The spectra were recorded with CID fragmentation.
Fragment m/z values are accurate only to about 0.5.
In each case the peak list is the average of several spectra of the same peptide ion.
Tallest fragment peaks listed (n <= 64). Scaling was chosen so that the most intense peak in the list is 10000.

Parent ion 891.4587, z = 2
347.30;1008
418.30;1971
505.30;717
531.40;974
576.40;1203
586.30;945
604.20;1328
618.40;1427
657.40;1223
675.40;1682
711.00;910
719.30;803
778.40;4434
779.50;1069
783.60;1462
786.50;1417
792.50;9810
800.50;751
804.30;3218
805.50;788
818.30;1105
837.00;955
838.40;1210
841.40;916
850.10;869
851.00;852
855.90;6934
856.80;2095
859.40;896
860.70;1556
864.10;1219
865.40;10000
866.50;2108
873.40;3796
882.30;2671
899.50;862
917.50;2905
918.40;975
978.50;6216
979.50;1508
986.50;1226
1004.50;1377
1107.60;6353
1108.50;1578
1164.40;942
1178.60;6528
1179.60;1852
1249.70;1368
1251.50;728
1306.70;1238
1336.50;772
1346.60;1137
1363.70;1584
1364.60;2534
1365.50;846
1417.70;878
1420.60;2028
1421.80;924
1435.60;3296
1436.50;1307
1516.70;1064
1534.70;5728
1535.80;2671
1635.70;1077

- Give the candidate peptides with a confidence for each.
    VVYGGGAAEISC(+57.02)SLAVTK (near certain, 99%)

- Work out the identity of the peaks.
  865.40 -> y8+, 792.50 -> y16++, 1178.60 -> y11+, 1107.60 -> y10+, 978.50 -> y9+, 1534.70 -> b16+, 778.40 -> y7+, 1435.60 -> b15+, 804.30 -> b9+, 917.50 -> b10+, 882.30 -> parent-H2O++, 1535.80 -> b16+ M+1, 1364.60 -> b14+, 866.50 -> y8+ M+1, 1420.60 -> y15+, 418.30 -> y4+, 1179.60 -> y11+ M+1, 675.40 -> b8+, 1363.70 -> y14+, 1108.50 -> y10+ M+1, 979.50 -> y9+ M+1, 618.40 -> y6+, 1004.50 -> b11+, 1249.70 -> y12+, 604.20 -> b7+, 1436.50 -> b15+ M+1, 1306.70 -> y13+, 986.50 -> b11-H2O+, 657.40 -> b8-H2O+, 1346.60 -> b14-H2O+ or y14-NH3+, 1635.70 -> b17+, 779.50 -> y7+ M+1, 1516.70 -> b16-H2O+, 347.30 -> y3+, 918.40 -> b10+ M+1, 531.40 -> y5+, 586.30 -> b7-H2O+, 1164.40 -> b12+, 711.00 -> y15++, 1417.70 -> b15-H2O+, 899.50 -> b10-H2O+, 1365.50 -> b14+ M+1, 1336.50 -> a14+, 1251.50 -> b13+, 505.30 -> a6+

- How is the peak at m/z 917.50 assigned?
  The ion at m/z 917.50 is b10+, corresponding to the first 10 residues (VVYGGGAAEI), charge 1+.

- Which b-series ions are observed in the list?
  b7, b8, b9, b10, b11, b12, b13, b14, b15, b16 and b17.

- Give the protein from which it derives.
  T-complex protein 1 subunit epsilon (cct5, Q9UTM4), residues 420 to 437.